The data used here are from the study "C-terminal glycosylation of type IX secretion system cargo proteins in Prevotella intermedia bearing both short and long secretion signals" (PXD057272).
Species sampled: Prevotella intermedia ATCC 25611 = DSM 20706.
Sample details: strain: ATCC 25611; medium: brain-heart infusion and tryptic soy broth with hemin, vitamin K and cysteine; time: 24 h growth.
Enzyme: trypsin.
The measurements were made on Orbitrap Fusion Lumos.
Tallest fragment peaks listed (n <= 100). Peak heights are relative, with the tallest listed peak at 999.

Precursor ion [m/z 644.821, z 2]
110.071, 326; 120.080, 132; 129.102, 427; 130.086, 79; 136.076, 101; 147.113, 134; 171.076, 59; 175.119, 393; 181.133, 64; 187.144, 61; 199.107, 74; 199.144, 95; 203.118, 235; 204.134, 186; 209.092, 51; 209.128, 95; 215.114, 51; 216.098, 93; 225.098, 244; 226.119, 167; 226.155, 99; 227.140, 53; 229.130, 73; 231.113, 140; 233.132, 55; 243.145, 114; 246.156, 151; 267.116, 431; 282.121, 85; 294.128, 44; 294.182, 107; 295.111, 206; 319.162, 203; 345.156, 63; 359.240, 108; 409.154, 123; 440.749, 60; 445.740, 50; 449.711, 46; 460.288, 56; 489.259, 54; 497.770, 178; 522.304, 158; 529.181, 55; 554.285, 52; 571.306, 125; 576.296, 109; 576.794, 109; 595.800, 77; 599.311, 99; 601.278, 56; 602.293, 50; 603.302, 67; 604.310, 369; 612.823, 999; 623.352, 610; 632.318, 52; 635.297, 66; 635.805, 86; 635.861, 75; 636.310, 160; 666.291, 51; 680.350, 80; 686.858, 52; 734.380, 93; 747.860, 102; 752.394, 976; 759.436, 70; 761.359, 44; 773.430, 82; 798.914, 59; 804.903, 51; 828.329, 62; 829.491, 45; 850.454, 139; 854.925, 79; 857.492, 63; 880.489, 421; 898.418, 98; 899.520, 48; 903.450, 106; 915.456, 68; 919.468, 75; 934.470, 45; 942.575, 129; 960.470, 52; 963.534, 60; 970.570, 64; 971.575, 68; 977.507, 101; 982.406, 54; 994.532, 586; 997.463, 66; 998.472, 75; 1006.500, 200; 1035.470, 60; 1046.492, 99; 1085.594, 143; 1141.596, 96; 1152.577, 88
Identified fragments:
120.080 Imm-F
136.076 Imm-Y
175.119 y(1)
229.130 y(2)-NH3
231.113 b(2)-CH4SO
246.156 y(2)
267.116 a(2)
295.111 b(2)
345.156 b(3)-CH4SO
359.240 y(3)
409.154 b(3)
440.749 y(7)++
489.259 y(8)-NH3++
497.770 y(8)++
522.304 y(4)
571.306 y(9)++
602.293 b(5)-CH4SO
612.823 p-CH4SO++
623.352 y(5)
636.310 p-NH3++
666.291 b(5)
734.380 y(6)-H2O
752.394 y(6)
880.489 y(7)
977.507 y(8)-NH3
994.532 y(8)
1141.596 y(9)
Peptide: M[+15.9949]FNKETYIAR
Posterior probability: 99%
Could also be: none
Molecular formula: C57H89N15O17S; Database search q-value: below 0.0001; Neutral mass: 1287.627 Da; Order not fixed by the main ion series: none